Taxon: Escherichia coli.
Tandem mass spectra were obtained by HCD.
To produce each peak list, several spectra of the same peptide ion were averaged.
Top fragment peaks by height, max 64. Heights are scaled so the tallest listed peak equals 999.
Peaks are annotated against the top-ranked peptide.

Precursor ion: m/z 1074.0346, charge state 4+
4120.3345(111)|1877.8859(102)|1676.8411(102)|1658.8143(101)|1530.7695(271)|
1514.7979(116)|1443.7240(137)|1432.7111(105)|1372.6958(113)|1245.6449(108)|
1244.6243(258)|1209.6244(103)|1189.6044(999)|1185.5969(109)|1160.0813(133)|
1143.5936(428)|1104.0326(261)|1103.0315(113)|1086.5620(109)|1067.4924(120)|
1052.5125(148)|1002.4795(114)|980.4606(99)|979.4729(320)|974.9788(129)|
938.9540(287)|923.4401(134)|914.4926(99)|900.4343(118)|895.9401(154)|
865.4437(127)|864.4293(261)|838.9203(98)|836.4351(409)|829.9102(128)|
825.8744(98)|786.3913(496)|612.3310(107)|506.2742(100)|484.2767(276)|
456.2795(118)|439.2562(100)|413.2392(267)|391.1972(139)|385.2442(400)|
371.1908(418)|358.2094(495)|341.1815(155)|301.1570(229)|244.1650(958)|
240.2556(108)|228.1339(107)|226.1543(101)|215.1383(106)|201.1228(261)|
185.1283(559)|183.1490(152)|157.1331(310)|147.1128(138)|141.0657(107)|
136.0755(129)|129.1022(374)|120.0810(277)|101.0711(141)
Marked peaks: 147.1128 y1+ +K; 244.1650 y2+ +P; 358.2094 y3+ +N; 836.4351 y7+; 1086.5620 y9+ +HI; 1143.5936 y10+ +G; 1244.6243 y11+ +T; 1372.6958 y12+ +Q; 1443.7240 y13+ +A; 1530.7695 y14+ +S; 1658.8143 y15+ +Q; 829.9102 y15++; 1052.5125 y20++; 1103.0315 y21++ +T; 185.1283 b2+ +LA; 413.2392 b4+ +DL; 484.2767 b5+ +A; 612.3310 b6+ +Q; 938.9540 b18++; 129.1022 y1-H2O+; 226.1543 y2-H2O+; 341.1815 y3-NH3+; 979.4729 b19-H2O++; 157.1331 a2+; 385.2442 a4+; 456.2795 a5+; 215.1383 internal-IT; 228.1339 internal-GVA; 371.1908 internal-QQ[Deamidated]L; 101.0711 Imm-Q; 120.0810 Imm-F; 1245.6449 y11+ 13C
Hits:
#1 LADLAQQ[Deamidated]LDAELHGDGDIVITGVASMQSAQTGHITFMVNPK (confidence 75%)
#2 LADLAQQLDAELHGDGDIVITGVASMQ[Deamidated]SAQTGHITFMVNPK (confidence 10%)
#3 LADLAQ[Deamidated]QLDAELHGDGDIVITGVASMQSAQTGHITFMVNPK (confidence 5%)
The doubt is over which residue is modified.
Species: Escherichia coli